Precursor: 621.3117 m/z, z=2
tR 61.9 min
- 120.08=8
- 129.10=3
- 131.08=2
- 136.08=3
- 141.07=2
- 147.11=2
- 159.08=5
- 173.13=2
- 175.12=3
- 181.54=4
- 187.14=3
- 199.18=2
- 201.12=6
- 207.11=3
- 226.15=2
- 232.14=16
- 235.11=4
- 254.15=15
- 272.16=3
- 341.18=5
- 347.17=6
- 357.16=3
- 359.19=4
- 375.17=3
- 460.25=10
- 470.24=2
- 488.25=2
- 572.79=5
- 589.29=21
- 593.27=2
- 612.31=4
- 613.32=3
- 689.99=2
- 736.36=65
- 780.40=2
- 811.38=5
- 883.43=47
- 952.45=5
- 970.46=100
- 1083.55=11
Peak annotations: y8 970.46 | y6 736.36 | y7 883.43 | y5 589.29 | y2 232.14 | b3-H2O 254.15 | y9 1083.55 | y4 460.25 | imm. F 120.08 | int. IS 201.12 | y3 347.17 | b4-H2O 341.18 | y8-H2O 952.45 | b2 159.08 | b4 359.19 | prec-H2O^2 612.31 | int. SF 235.11 | y1 175.12 | int. SF-CO 207.11 | b3 272.16 | a2 131.08 | b2-H2O 141.07 | int. IS-CO 173.13 | b5-H2O 488.25
Proposed peptides: {"GTISFFEIDGR": "99%"}
Chemical formula: C56H84N14O18; Matched intensity: 88%; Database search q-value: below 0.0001; Protein: Histone acetyltransferase KAT5 (KAT5, Q92993); Location: 297-307; Species: Homo sapiens; Observed mass: 1240.609 Da; Order not shown by the fragments: G1-T2

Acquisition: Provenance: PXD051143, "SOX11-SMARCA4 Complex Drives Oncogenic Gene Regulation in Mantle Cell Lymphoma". The sample originates from Homo sapiens. Enzymatic digestion was performed using trypsin. Fragmentation: HCD; instrument: Orbitrap Fusion Lumos.